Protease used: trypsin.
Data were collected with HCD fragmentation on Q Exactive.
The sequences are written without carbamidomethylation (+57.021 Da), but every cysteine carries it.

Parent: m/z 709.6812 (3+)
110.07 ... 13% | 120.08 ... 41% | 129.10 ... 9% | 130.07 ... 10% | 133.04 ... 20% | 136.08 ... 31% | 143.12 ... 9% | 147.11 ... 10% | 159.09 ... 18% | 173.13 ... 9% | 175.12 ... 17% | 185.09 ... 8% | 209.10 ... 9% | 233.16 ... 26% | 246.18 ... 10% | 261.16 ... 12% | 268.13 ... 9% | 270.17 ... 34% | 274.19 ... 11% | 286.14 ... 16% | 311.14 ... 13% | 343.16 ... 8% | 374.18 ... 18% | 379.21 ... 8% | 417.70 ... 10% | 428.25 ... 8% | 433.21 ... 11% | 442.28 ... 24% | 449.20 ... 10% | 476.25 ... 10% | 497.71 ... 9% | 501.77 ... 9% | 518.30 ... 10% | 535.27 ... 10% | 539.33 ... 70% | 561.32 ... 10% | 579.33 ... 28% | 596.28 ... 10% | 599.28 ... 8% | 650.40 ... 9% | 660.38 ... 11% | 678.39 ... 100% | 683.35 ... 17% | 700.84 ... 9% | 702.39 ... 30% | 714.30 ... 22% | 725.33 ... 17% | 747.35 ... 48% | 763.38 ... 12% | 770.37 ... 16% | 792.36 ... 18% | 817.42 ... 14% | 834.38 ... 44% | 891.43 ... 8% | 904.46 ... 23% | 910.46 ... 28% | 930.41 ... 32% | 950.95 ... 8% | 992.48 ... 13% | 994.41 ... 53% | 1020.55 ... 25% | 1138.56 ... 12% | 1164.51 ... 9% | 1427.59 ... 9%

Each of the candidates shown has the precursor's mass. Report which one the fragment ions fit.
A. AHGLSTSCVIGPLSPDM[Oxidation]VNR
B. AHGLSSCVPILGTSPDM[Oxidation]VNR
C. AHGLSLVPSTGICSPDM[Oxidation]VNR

AHGLSLVPSTGICSPDM[Oxidation]VNR, option C. b and y ions with a match: 8 for A, 8 for B and 15 for C.

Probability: 99%
Fragment ions:
| m/z | ion |
|---|---|
| 110.07 | imm(H) |
| 133.04 | imm(C(cam)) |
| 175.12 | y1 |
| 209.10 | b2 |
| 268.13 | PST-H2O internal |
| 286.14 | PST internal |
| 343.16 | PSTG internal |
| 374.18 | y6²⁺ |
| 379.21 | b4 |
| 417.70 | y7²⁺ |
| 497.71 | y8²⁺ |
| 501.77 | b11-H2O²⁺ |
| 535.27 | y4 |
| 561.32 | b6-H2O |
| 579.33 | b6 |
| 650.40 | a7 |
| 660.38 | b7-H2O |
| 678.39 | b7 |
| 683.35 | y6-CH4SO |
| 725.33 | y13²⁺ |
| 747.35 | y6 |
| 770.37 | y7-CH4SO |
| 834.38 | y7 |
| 930.41 | y8-CH4SO |
| 994.41 | y8 |
| 1020.55 | b11 |
| 1164.51 | y10 |